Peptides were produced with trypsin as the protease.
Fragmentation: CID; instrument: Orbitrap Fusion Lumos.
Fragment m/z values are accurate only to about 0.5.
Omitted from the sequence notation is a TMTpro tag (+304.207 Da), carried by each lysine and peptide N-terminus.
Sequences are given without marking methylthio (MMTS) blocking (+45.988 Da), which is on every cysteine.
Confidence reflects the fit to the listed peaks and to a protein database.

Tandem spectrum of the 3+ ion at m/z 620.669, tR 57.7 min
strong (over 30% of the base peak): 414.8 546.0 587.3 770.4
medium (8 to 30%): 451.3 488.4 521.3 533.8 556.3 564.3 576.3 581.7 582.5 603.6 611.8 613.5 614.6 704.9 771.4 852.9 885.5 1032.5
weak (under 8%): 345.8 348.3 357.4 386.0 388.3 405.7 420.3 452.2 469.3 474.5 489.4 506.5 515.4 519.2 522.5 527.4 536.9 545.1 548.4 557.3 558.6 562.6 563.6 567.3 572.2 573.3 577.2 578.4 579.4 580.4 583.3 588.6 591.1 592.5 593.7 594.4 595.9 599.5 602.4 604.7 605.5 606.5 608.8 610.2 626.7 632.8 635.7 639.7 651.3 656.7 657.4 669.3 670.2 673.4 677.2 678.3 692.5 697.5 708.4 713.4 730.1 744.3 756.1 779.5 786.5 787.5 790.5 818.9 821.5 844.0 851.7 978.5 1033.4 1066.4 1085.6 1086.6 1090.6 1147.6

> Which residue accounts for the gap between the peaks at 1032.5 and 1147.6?
The gap equals 115.1 and corresponds to aspartate (D), which has a residue mass of 115.0.

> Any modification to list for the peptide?
No.

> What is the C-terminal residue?
R (arginine).

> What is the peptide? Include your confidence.
IASHDFDPTGLVQR, probability 99%

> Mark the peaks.
515.4: y4
572.2: y5
770.4: y7
885.5: y8
1032.5: y9
1147.6: y10
576.3: b3
414.8: b5^2+
488.4: b6^2+
546.0: b7^2+
548.4: a3
614.6: prec-H2O^3+
573.3: y5 iso1
577.2: b3 iso1
771.4: y7 iso1
1033.4: y9 iso1

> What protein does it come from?
Isoform 2 of Rho guanine nucleotide exchange factor 12 (ARHGEF12, Q9NZN5-2), residues 39 to 52.